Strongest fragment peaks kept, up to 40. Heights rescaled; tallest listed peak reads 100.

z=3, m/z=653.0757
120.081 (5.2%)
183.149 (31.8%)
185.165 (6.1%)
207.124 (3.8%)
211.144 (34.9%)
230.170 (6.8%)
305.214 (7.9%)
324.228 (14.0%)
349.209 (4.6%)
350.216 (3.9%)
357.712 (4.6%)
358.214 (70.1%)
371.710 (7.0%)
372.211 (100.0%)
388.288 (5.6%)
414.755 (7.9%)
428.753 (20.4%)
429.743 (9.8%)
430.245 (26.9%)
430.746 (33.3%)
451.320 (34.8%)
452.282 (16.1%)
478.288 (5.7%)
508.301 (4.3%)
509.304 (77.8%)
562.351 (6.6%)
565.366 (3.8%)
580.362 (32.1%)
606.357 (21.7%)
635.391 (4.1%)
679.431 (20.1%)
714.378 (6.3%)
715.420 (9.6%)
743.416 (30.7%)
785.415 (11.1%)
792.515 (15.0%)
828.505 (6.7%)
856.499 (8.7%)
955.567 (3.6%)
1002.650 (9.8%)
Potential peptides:
* [TMTpro]-FGPHLVPILVEK[TMTpro]	99%
Mods: a TMTpro tag on the N-terminus and a TMTpro tag on K12
Chemical formula: C82[13C]14H155N17[15N]4O21
Precursor error: -0.2 ppm
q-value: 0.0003
Protein: Rho GTPase activating protein 25 (Arhgap25, A0A8I6A5M6)
Residues: 174-185
Species: Rattus norvegicus
Neutral mass: 1956.205 Da
Residues whose order the peaks leave open: P7-I8
Ions assigned:
120.081 (5.2%) (imm. F)
183.149 (31.8%) (int. PI-CO)
185.165 (6.1%) (?)
207.124 (3.8%) (?)
211.144 (34.9%) (int. PI)
230.170 (6.8%) (?)
305.214 (7.9%) (intact tag)
324.228 (14.0%) (int. PIL)
349.209 (4.6%) (?)
350.216 (3.9%) (int. HLV)
357.712 (4.6%) (?)
358.214 (70.1%) (?)
371.710 (7.0%) (?)
372.211 (100.0%) (b4++)
388.288 (5.6%) (?)
414.755 (7.9%) (?)
428.753 (20.4%) (b5++)
429.743 (9.8%) (?)
430.245 (26.9%) (?)
430.746 (33.3%) (?)
451.320 (34.8%) (y1)
452.282 (16.1%) (b1)
478.288 (5.7%) (b6++)
508.301 (4.3%) (?)
509.304 (77.8%) (b2)
562.351 (6.6%) (y2-H2O)
565.366 (3.8%) (?)
580.362 (32.1%) (y2)
606.357 (21.7%) (b3)
635.391 (4.1%) (?)
679.431 (20.1%) (y3)
714.378 (6.3%) (?)
715.420 (9.6%) (a4)
743.416 (30.7%) (b4)
785.415 (11.1%) (?)
792.515 (15.0%) (y4)
828.505 (6.7%) (a5)
856.499 (8.7%) (b5)
955.567 (3.6%) (b6)
1002.650 (9.8%) (y6)

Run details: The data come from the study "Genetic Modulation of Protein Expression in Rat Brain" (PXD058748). Organism: Rattus norvegicus. Sample conditions: material: whole brain. Proteolysis was carried out with trypsin. Setup: Orbitrap Fusion, HCD.